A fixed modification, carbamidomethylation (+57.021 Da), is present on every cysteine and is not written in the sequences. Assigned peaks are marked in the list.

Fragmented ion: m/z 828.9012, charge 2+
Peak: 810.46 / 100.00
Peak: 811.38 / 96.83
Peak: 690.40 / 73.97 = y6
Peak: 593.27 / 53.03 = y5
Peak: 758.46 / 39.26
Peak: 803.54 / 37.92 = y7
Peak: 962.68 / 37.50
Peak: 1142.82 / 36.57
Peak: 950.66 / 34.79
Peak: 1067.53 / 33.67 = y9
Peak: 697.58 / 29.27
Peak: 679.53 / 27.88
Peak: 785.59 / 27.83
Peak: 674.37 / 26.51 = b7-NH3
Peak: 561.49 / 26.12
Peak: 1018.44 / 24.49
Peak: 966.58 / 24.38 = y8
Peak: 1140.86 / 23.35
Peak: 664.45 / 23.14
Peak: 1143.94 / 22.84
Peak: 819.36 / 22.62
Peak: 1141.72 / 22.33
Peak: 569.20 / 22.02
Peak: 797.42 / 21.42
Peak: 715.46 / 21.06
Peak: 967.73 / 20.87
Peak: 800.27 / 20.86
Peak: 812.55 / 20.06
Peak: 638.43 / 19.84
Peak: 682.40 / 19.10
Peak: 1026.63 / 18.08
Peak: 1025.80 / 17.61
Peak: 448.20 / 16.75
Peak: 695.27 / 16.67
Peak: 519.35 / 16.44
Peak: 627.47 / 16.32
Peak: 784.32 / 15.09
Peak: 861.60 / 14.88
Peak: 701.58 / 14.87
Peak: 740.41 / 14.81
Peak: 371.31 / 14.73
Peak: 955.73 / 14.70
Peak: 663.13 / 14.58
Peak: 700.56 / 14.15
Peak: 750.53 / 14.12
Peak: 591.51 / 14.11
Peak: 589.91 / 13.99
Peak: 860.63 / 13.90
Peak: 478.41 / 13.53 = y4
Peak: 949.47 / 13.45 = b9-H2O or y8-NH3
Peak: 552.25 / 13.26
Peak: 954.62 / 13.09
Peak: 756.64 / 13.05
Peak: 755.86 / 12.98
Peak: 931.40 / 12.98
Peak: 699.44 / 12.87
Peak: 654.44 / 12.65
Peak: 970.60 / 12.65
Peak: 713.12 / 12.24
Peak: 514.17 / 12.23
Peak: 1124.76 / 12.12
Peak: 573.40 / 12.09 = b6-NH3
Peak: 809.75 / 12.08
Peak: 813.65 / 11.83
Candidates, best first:
1. AANEGFTYLPDFGVR - 99%
Cleavages seen: 6 of 14
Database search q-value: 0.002
Organism: Myxococcus xanthus
Peptide ends: one end was not made by the enzyme
Order not shown by the fragments: A1-F6, F12-R15

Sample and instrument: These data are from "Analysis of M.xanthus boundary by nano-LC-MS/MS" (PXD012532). Sampled organism(s): Myxococcus xanthus DK 1622. Conditions of this sample: strain: DK1622; material: colony cells from interaction zone; medium: CTT agar (1.5%); pairing: wild type with wild type (non-boundary); genotype: wild type. The proteins underwent trypsin digestion. These are CID spectra acquired on LTQ Orbitrap Velos. Fragment m/z values are accurate only to about 0.5.